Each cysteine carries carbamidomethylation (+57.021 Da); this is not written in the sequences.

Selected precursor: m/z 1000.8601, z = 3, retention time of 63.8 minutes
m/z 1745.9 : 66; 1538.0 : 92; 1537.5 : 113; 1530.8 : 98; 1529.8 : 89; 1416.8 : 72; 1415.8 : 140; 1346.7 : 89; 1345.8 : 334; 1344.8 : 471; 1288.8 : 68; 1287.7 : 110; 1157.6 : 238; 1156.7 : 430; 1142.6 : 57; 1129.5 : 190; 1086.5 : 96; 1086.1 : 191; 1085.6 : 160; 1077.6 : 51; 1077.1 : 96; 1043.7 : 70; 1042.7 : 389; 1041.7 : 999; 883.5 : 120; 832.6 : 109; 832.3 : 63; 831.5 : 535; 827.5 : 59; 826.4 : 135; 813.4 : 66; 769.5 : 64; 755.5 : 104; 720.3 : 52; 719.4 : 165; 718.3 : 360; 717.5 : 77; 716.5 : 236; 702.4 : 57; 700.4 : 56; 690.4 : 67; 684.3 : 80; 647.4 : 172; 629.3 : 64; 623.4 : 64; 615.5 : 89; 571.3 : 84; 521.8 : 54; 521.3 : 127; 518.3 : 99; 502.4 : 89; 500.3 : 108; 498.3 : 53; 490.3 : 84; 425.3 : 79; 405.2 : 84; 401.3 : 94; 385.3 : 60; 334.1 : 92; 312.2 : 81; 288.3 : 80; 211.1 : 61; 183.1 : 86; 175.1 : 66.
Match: FADALEAIPLTLSENAGMDPIDTLTLLR
P(correct): 0.99
Lower-ranked matches: none in contention
Modified residues: none
Elemental formula: C133H218N32O44S
Intensity explained: 72%
Bond coverage: 20 of 27
Organism: Nitrosopumilus maritimus
Observed mass: 2999.558 Da
Residues whose order the peaks leave open: F1-D3, I8-T11, S13-E14, P20-I21
Peak labels: y1+ (175.1); y2+ (288.3); b3+ (334.1); y3+ (401.3); b4+ (405.2); a5+ (490.3); b5-H2O+ (500.3); y4+ (502.4); b5+ (518.3); y9++ or b10++ (521.3); y5+ (615.5); b6-H2O+ (629.3); b6+ (647.4); a7+ (690.4); b7-H2O+ (700.4); y6+ (716.5); y6+ M+1 (717.5); b7+ (718.3); b7+ M+1 (719.4); y7+ (831.5); y9+ (1041.7); y9+ M+1 (1042.7); y20++ or b21++ (1085.6); b11+ (1142.6); y10+ (1156.7); y10+ M+1 (1157.6); y11+ (1287.7); y11+ M+1 (1288.8); y12+ (1344.8); y12+ M+1 (1345.8); y13+ (1415.8); y13+ M+1 (1416.8); y14+ (1529.8); y14+ M+1 (1530.8); y16+ (1745.9)

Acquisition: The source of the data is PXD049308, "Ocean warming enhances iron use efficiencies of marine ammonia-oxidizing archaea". The sample originates from Nitrosopumilus maritimus SCM1. The sample: strain: SCM1; material: whole cells; medium: trace metal clean medium with 1 mM ammonia. The proteins underwent trypsin digestion. The mass spectrometer used for acquisition was Orbitrap Fusion. Fragment m/z values are accurate only to about 0.5.